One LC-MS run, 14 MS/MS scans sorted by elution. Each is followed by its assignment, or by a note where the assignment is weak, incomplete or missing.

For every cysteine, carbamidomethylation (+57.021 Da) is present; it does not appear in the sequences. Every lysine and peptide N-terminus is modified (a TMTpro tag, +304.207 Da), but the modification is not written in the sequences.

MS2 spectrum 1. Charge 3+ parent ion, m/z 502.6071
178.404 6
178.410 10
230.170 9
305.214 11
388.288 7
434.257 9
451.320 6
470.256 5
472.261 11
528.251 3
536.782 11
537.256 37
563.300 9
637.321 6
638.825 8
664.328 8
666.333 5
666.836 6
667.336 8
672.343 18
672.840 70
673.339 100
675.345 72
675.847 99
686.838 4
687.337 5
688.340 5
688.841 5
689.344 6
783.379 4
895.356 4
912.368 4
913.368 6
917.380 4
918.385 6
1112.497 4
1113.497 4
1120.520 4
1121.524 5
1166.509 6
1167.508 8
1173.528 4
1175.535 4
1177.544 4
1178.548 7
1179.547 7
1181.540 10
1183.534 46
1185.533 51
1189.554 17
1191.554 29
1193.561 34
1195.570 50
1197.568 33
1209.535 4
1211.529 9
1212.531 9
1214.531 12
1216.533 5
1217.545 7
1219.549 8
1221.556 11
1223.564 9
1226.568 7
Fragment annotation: none made
Suggested sequence: no reliable match

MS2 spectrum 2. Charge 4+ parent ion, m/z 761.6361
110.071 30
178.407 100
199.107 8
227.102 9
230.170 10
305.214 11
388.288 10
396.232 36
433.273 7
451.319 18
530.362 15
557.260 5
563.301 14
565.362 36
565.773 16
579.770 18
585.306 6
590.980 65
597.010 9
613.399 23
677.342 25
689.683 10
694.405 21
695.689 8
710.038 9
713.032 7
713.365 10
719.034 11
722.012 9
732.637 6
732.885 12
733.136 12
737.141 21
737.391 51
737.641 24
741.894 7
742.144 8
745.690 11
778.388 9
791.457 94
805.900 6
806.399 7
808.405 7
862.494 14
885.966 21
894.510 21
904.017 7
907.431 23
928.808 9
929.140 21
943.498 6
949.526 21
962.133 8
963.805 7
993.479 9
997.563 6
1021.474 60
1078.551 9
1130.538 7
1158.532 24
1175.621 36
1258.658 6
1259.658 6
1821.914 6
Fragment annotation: 451.32 is y1 +K | 565.36 is y2 +N | 694.41 is y3 +E | 791.46 is y4 +P | 396.23 is y4²⁺ | 862.49 is y5 +A | 949.53 is y6 +S | 1175.62 is y8 +PE | 943.50 is y11²⁺ +PKT(+79.97) | 713.03 is y13³⁺ +NH | 433.27 is b1 +Q | 677.34 is b3 +ED | 778.39 is b4 +T | 907.43 is b5 +E | 1021.47 is b6 +N | 1158.53 is b7 +H | 579.77 is b7²⁺ | 563.30 is b9³⁺ +PK | 1258.66 is y9-H3PO4 | 894.51 is y11-H3PO4²⁺ | 885.97 is b10-H3PO4²⁺ | 993.48 is a6 | 1130.54 is a7 | 737.14 is parent-H3PO4⁴⁺ | 199.11 is internal-PE-CO | 227.10 is internal-PE | 530.36 is internal-PK | 110.07 is Imm-H | 305.21 is whole tag | 713.37 is y13³⁺+i | 737.39 is parent-H3PO4⁴⁺+i | 737.64 is parent-H3PO4⁴⁺+2i | 1259.66 is y9-H3PO4+i
Suggested sequence: QEDTENHPKT(+79.97)PESAPENK
Estimated confidence: very high, 99%
Mods: phosphorylation on T10; Theoretical neutral mass: 3042.5117 Da; Backbone bonds with an ion: 14 of 17; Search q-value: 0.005

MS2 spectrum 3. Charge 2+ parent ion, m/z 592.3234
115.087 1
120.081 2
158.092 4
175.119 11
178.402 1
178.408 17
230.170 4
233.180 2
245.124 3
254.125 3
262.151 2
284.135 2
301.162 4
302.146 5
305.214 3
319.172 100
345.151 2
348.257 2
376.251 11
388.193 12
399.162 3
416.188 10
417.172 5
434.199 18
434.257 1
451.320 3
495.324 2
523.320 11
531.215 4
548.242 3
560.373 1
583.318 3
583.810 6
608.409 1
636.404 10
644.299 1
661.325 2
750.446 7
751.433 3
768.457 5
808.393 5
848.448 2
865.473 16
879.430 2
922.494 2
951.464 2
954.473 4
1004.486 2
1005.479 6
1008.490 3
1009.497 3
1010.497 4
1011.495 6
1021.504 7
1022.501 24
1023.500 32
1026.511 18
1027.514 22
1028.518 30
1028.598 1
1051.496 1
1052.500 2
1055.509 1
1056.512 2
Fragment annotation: 175.12 is y1 +R | 262.15 is y2 +S | 319.17 is y3 +G | 434.20 is y4 +N(+0.98) | 548.24 is y5 +N | 661.33 is y6 +L | 808.39 is y7 +F | 376.25 is b1 +A | 523.32 is b2 +F | 636.40 is b3 +L | 750.45 is b4 +N | 865.47 is b5 +N(+0.98) | 922.49 is b6 +G | 158.09 is y1-NH3 | 245.12 is y2-NH3 | 301.16 is y3-H2O | 302.15 is y3-NH3 | 416.19 is y4-H2O | 417.17 is y4-NH3 | 531.22 is y5-NH3 | 644.30 is y6-NH3 | 848.45 is b5-NH3 | 348.26 is a1 | 495.32 is a2 | 608.41 is a3 | 583.32 is parent-H2O²⁺ | 583.81 is parent-NH3²⁺ | 120.08 is Imm-F | 305.21 is whole tag
Suggested sequence: AFLNN(+0.98)GSR
Estimated confidence: very high, 99%
Mods: deamidation on N5; Theoretical neutral mass: 1182.6318 Da; Backbone bonds with an ion: 7 of 7; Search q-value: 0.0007

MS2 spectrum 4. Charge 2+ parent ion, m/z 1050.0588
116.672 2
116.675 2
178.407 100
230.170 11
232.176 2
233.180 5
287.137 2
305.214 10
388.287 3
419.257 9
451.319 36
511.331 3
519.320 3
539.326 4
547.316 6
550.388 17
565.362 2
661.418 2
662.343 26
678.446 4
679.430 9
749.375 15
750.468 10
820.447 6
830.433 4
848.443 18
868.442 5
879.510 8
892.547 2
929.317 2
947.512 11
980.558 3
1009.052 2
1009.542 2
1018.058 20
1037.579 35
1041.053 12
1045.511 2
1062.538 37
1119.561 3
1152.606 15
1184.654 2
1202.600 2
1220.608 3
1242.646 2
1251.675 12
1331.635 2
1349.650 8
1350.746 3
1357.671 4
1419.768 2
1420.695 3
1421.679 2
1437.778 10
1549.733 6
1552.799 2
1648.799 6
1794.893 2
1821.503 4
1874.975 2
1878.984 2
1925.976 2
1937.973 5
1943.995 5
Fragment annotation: 451.32 is y1 +K | 550.39 is y2 +V | 679.43 is y3 +E | 750.47 is y4 +A | 879.51 is y5 +E | 980.56 is y6 +T | 1037.58 is y7 +G | 1152.61 is y8 +N(+0.98) | 1251.68 is y9 +V | 1350.75 is y10 +V | 1437.78 is y11 +S | 1552.80 is y12 +D | 419.26 is b1 +N | 547.32 is b2 +Q | 662.34 is b3 +D | 749.38 is b4 +S | 848.44 is b5 +V | 947.51 is b6 +V | 1062.54 is b7 +N(+0.98) | 1119.56 is b8 +G | 1220.61 is b9 +T | 1349.65 is b10 +E | 1420.70 is b11 +A | 1549.73 is b12 +E | 1648.80 is b13 +V | 661.42 is y3-H2O | 1419.77 is y11-H2O | 830.43 is b5-H2O | 1045.51 is b7-NH3 | 1202.60 is b9-H2O | 1331.64 is b10-H2O | 519.32 is a2 | 820.45 is a5 | 1041.05 is parent-H2O²⁺ | 305.21 is whole tag
Suggested sequence: NQDSVVN(+0.98)GTEAEVK
Estimated confidence: very high, 99%
Mods: deamidation on N7; Theoretical neutral mass: 2098.1039 Da; Backbone bonds with an ion: 13 of 13; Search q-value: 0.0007

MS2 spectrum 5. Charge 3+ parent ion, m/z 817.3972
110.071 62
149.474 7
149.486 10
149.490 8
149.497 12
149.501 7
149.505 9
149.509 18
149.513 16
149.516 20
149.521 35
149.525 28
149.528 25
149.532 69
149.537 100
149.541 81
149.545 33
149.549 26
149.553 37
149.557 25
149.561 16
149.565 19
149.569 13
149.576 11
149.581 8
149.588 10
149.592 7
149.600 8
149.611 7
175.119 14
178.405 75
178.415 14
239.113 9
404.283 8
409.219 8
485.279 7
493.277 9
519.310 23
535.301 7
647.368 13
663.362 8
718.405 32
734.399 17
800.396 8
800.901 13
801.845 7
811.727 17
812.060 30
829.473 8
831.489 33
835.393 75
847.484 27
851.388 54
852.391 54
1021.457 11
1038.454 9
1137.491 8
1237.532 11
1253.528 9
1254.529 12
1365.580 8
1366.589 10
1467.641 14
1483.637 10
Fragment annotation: 175.12 is y1 +R | 409.22 is y3 +YA | 835.39 is y7 | 1021.46 is y9 +AD | 1237.53 is y11 +TD | 1365.58 is y12 +Q | 404.28 is b1 +V | 519.31 is b2 +D | 647.37 is b3 +Q | 718.41 is b4 +A | 831.49 is b5 +L | 811.73 is parent-NH3³⁺ | 110.07 is Imm-H | 812.06 is parent-NH3³⁺+i | 1366.59 is y12+i
Suggested sequence: VDQALH(+15.99)TQTDADPAEEYAR
Estimated confidence: low, 50%
Lower-ranked matches: VDQALHTQTDADP(+15.99)AEEYAR (very low, 10%)
Localization is not certain.

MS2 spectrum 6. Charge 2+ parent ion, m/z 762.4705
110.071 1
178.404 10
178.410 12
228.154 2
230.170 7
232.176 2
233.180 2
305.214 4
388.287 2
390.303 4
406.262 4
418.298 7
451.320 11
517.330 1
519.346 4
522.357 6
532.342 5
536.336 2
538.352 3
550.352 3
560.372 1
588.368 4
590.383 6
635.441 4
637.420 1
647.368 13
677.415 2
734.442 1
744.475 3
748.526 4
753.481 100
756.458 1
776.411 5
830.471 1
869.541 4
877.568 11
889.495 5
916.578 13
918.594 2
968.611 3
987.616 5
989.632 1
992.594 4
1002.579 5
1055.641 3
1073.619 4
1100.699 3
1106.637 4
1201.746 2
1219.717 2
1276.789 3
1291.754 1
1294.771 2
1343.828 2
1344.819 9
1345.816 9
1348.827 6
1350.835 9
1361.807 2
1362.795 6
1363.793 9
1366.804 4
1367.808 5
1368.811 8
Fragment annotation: 451.32 is y1 +K | 522.36 is y2 +A | 635.44 is y3 +L | 748.53 is y4 +L | 877.57 is y5 +E | 992.59 is y6 +N(+0.98) | 1106.64 is y7 +N | 418.30 is b1 +L | 532.34 is b2 +N | 647.37 is b3 +N(+0.98) | 776.41 is b4 +E | 889.50 is b5 +L | 1002.58 is b6 +L | 1073.62 is b7 +A | 390.30 is a1 | 305.21 is whole tag
Suggested sequence: LNN(+0.98)ELLAK
Estimated confidence: very high, 99%
Mods: deamidation on N3; Theoretical neutral mass: 1522.9216 Da; Backbone bonds with an ion: 7 of 7; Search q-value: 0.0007

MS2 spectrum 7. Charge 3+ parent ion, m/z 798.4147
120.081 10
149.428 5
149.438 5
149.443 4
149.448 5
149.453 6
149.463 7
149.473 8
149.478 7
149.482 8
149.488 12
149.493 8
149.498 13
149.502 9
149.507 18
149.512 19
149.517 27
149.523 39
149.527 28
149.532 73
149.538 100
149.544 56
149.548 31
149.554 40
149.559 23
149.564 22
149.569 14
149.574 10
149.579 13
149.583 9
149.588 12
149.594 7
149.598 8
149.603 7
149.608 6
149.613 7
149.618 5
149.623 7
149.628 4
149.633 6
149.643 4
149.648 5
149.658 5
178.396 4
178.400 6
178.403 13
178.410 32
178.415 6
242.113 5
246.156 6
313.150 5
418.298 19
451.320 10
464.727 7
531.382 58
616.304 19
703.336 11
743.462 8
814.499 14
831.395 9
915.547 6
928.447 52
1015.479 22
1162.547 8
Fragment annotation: 246.16 is y2 +AR | 616.30 is y6 | 703.34 is y7 +S | 831.40 is y9 +GA | 928.45 is y10 +P | 464.73 is y10²⁺ | 1015.48 is y11 +S | 1162.55 is y12 +F | 418.30 is b1 +L | 531.38 is b2 +I | 743.46 is b4 +PN(+0.98) | 814.50 is b5 +A | 915.55 is b6 +T | 242.11 is internal-SPG | 313.15 is internal-SPGA | 120.08 is Imm-F
Suggested sequence: LIPN(+0.98)ATGTGTFSPGASPGSEAR
Estimated confidence: high, 95%
Mods: deamidation on N4; Theoretical neutral mass: 2392.2195 Da; Backbone bonds with an ion: 12 of 21; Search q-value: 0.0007

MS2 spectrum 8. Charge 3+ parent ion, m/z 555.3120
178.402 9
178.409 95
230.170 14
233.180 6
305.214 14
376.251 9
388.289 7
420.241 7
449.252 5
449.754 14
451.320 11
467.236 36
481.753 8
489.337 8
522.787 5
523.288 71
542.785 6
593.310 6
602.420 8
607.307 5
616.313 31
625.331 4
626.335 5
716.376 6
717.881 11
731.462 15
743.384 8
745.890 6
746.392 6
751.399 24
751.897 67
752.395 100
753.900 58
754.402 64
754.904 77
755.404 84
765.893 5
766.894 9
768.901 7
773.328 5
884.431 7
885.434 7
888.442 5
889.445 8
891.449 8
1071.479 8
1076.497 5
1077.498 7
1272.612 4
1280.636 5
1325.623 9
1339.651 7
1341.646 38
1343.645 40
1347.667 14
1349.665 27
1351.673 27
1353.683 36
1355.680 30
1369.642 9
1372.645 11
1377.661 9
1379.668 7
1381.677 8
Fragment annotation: 451.32 is y1 +K | 467.24 is y5²⁺ | 376.25 is b1 +A | 489.34 is b2 +L | 602.42 is b3 +L | 731.46 is b4 +E | 305.21 is whole tag
Suggested sequence: ALLEMAEEK and a sodium ion in place of a proton (+21.982 Da), position not fixed by the fragments
Estimated confidence: very low, 25%

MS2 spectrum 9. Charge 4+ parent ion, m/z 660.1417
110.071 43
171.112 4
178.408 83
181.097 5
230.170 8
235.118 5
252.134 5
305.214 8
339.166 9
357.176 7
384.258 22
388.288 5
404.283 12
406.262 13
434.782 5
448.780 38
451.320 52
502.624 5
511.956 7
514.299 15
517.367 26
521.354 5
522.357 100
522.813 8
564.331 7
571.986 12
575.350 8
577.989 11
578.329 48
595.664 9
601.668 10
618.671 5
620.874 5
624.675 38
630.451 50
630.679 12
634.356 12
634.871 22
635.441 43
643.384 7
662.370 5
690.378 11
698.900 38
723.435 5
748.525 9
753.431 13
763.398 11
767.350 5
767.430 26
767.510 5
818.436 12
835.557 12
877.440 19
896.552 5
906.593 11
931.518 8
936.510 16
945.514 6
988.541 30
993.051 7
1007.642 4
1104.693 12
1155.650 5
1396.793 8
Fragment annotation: 451.32 is y1 +K | 522.36 is y2 +A | 635.44 is y3 +I | 748.53 is y4 +L | 835.56 is y5 +S | 906.59 is y6 +A | 1007.64 is y7 +T | 1104.69 is y8 +P | 404.28 is b1 +V | 517.37 is b2 +L | 630.45 is b3 +L | 767.51 is b4 +H | 384.26 is b4²⁺ | 896.55 is b5 +E | 448.78 is b5²⁺ | 514.30 is b6²⁺ +M | 1155.65 is b7 +Q | 578.33 is b7²⁺ | 634.87 is b8²⁺ +I | 1396.79 is b9 +Q | 698.90 is b9²⁺ | 767.43 is b10²⁺ +H | 511.96 is b10³⁺ | 577.99 is b12³⁺ +PT | 601.67 is b13³⁺ +A | 945.51 is b14²⁺ +S | 630.68 is b14³⁺ | 936.51 is b14-H2O²⁺ | 993.05 is b15-H2O²⁺ | 235.12 is internal-HP | 357.18 is internal-PTAS | 110.07 is Imm-H | 305.21 is whole tag
Suggested sequence: VLLHEMQIQHPTASLIAK
Estimated confidence: very high, 99%
Mods: only the fixed ones; Theoretical neutral mass: 2636.5333 Da; Backbone bonds with an ion: 17 of 17; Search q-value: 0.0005

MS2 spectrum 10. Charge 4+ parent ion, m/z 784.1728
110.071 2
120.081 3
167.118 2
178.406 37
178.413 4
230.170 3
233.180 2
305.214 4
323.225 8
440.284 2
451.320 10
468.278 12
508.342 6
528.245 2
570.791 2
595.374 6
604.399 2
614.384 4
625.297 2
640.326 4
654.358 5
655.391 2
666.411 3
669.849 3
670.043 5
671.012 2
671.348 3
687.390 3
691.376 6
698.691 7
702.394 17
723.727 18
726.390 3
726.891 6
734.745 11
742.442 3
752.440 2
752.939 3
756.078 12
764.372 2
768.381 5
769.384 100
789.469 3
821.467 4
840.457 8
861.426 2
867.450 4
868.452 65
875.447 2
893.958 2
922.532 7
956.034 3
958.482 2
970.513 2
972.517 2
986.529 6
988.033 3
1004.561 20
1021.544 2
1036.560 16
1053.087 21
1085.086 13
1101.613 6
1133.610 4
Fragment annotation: 451.32 is y1 +K | 508.34 is y2 +G | 595.37 is y3 +S | 666.41 is y4 +A | 669.85 is b9²⁺ | 726.39 is b10²⁺ +I | 671.01 is b15³⁺ | 110.07 is Imm-H | 120.08 is Imm-F | 305.21 is whole tag | 671.35 is b15³⁺+i | 726.89 is b10²⁺+i
Suggested sequence: SFTPHQQAHIPN(+0.98)SIM(+15.99)TILEASGK picked at isotope +1
Estimated confidence: low, 60%

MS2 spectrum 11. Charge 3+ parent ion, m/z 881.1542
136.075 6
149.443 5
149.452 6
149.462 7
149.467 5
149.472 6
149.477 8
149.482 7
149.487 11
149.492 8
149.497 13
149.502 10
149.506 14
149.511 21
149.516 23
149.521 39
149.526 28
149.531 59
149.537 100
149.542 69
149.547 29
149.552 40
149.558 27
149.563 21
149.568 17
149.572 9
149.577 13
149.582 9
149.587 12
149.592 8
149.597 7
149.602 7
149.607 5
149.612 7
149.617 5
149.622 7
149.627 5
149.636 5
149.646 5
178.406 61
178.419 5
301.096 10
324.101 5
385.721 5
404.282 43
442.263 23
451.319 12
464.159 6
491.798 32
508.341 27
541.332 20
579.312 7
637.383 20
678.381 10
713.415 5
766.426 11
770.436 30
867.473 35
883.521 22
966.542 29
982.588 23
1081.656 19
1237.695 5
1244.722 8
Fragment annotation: 451.32 is y1 +K | 508.34 is y2 +G | 637.38 is y3 +E | 766.43 is y4 +E | 867.47 is y5 +T | 966.54 is y6 +V | 1237.70 is y9 +GTI | 404.28 is b1 +V | 713.42 is b4 +PPN(+0.98) | 770.44 is b5 +G | 883.52 is b6 +L | 982.59 is b7 +V | 1081.66 is b8 +V | 1244.72 is b9 +Y | 579.31 is internal-PPN(+0.98)GLV | 136.08 is Imm-Y
Suggested sequence: VPPN(+0.98)GLVVYCGTIVTEEGK
Estimated confidence: high, 95%
Mods: deamidation on N4; Theoretical neutral mass: 2640.4330 Da; Backbone bonds with an ion: 14 of 18; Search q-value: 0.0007

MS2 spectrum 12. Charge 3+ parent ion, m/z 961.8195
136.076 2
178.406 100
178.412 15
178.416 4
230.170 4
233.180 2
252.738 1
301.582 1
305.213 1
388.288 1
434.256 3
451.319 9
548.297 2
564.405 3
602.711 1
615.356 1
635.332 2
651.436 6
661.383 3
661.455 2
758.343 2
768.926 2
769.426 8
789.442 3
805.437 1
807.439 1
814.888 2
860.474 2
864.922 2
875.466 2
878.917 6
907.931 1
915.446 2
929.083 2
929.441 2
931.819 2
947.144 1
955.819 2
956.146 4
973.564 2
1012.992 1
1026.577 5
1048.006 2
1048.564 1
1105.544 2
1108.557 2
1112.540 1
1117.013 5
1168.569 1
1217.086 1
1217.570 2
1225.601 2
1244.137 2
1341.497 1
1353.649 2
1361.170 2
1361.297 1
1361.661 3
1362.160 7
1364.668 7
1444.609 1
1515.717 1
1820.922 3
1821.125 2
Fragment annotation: 451.32 is y1 +K | 564.41 is y2 +L | 651.44 is y3 +S | 1026.58 is y6 +PYD | 1048.01 is y15²⁺ | 1168.57 is y17²⁺ +IQ | 1225.60 is y18²⁺ +N | 434.26 is b1 +E | 548.30 is b2 +N | 661.38 is b3 +I | 789.44 is b4 +Q | 860.47 is b5 +A | 973.56 is b6 +L | 1217.09 is y18-NH3²⁺ | 955.82 is parent-H2O³⁺ | 956.15 is parent-NH3³⁺ | 136.08 is Imm-Y | 305.21 is whole tag
Suggested sequence: ENIQALCECALQTPYDSLK, carrying a sodium ion in place of a proton (+21.982 Da) at an undetermined site
Estimated confidence: high, 90%

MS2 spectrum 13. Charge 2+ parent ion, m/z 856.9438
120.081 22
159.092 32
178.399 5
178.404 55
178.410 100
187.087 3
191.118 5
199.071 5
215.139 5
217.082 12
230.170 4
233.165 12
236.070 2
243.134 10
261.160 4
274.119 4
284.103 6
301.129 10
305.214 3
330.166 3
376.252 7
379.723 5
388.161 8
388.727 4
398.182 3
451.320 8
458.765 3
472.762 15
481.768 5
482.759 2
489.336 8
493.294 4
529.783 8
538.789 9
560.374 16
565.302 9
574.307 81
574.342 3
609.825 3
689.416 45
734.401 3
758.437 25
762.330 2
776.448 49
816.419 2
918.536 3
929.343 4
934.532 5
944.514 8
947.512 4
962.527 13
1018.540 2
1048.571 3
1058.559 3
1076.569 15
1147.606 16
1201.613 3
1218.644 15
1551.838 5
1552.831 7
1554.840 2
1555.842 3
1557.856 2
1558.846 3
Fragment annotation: 376.25 is b1 +A | 489.34 is b2 +L | 560.37 is b3 +A | 689.42 is b4 +E | 776.45 is b5 +S | 962.53 is b6 +W | 1076.57 is b7 +N | 1147.61 is b8 +A | 1218.64 is b9 +A | 217.08 is y2-H2O | 330.17 is y3-H2O | 758.44 is b5-H2O | 944.51 is b6-H2O | 1058.56 is b7-H2O | 1201.61 is b9-NH3 | 934.53 is a6 | 1048.57 is a7 | 388.16 is internal-SWN | 120.08 is Imm-F | 159.09 is Imm-W | 305.21 is whole tag
Suggested sequence: ALAESWNAAFLES
Estimated confidence: very high, 99%
Mods: only the fixed ones; Theoretical neutral mass: 1711.8742 Da; Backbone bonds with an ion: 9 of 12; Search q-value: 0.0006

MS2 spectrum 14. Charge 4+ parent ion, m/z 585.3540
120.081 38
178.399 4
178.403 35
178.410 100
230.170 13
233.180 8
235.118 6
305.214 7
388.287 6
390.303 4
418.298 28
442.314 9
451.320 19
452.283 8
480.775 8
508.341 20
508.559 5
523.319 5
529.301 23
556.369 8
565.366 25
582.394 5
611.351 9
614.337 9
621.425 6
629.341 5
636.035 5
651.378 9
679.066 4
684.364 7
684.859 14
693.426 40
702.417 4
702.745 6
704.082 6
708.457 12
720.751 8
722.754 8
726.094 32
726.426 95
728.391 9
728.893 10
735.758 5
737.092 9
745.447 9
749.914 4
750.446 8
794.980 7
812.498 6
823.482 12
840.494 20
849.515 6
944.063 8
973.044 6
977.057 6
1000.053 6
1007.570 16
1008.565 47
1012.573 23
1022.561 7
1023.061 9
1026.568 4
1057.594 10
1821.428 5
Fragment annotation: 451.32 is y1 +K | 442.31 is y2²⁺ +K | 556.37 is y4²⁺ +LD | 745.45 is y7²⁺ +LQD(+21.98) | 794.98 is y8²⁺ +V | 944.06 is y11²⁺ +AQV | 452.28 is b1 +F | 523.32 is b2 +A | 651.38 is b3 +Q | 750.45 is b4 +V | 849.52 is b5 +V | 120.08 is Imm-F | 305.21 is whole tag
Suggested sequence: FAQVVLQDLDKK with a sodium ion in place of a proton (+21.982 Da); the site is not settled
Estimated confidence: low, 40%

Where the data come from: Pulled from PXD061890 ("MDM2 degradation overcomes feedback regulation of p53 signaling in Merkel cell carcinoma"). The sample material stems from Homo sapiens. For digestion, trypsin was used. The peptide ions were fragmented by HCD; the mass spectrometer was Orbitrap Fusion Lumos.